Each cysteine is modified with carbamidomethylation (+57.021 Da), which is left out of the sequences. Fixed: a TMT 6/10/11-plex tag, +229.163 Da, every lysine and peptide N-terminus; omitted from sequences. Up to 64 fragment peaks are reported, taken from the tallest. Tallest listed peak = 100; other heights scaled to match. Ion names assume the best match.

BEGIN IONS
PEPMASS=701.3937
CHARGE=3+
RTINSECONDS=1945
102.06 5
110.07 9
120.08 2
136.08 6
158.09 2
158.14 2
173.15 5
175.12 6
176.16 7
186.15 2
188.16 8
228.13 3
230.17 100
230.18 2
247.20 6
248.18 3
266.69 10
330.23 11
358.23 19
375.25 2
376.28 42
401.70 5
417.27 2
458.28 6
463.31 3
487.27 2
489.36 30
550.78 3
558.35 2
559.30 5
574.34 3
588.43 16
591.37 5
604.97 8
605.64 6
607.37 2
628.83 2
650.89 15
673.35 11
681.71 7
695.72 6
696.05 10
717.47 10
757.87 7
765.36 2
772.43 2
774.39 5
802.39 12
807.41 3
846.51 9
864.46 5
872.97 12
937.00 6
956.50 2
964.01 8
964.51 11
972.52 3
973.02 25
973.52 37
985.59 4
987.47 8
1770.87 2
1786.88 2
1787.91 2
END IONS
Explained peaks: 102.06 is E immonium, 228.13 is internal NL, 230.17 is intact tag, 330.23 is a1+, 358.23 is b1+, 376.28 is y1+, 417.27 is a2+, 489.36 is y2+, 558.35 is y7++, 559.30 is b3+, 588.43 is y3+, 628.83 is b9++, 650.89 is y9++, 673.35 is b4+, 695.72 is prec-NH3+++, 696.05 is prec-NH3+++ iso1, 717.47 is y4+, 757.87 is b11++, 772.43 is y11++, 774.39 is a5+, 802.39 is b5+, 807.41 is b12++, 846.51 is y5+, 864.46 is y13-NH3++, 872.97 is y13++, 985.59 is y6-NH3+, 987.47 is b7+
Suggested sequence: QSNNEANLREEVLK
Confidence in the match: very strong
Molecular formula: C83[13C]8H154N24[15N]2O30 | Calculated monoisotopic mass: 2101.1533 Da | Matched intensity: 62% | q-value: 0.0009 | Stretches of unproven order: S2-N3, A6-N7, L8-R9

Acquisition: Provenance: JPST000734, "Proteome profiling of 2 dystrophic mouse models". The sample comes from Mus musculus. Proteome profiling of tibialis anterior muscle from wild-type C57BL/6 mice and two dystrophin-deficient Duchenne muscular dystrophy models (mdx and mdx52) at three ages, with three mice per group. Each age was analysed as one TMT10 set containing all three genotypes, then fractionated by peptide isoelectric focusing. Enzymatic digestion was performed using trypsin. The instrument in this experiment was Q Exactive; ions were fragmented by HCD.